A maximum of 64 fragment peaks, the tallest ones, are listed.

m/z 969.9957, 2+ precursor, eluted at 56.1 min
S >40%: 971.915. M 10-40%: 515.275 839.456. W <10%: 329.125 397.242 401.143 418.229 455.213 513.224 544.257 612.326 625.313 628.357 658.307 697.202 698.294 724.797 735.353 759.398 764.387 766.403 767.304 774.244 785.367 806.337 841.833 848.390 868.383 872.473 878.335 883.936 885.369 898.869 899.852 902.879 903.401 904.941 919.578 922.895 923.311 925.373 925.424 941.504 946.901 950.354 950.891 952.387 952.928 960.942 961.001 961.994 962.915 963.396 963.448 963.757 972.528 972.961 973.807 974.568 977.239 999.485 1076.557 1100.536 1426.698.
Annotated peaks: -
Candidates: no reliable match
Neutral mass: 1937.977 Da

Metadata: The study asks how antifreeze protein III (AFP III) protects cynomolgus macaque sperm during cryopreservation. Sperm proteomes of three groups were compared: fresh sperm, sperm frozen-thawed without AFP III, and sperm frozen-thawed with 0.1 µg/ml AFP III. Recorded for this sample: organism: Macaca fascicularis; material: sperm. Digested with trypsin. Analysis was carried out on timsTOF Pro.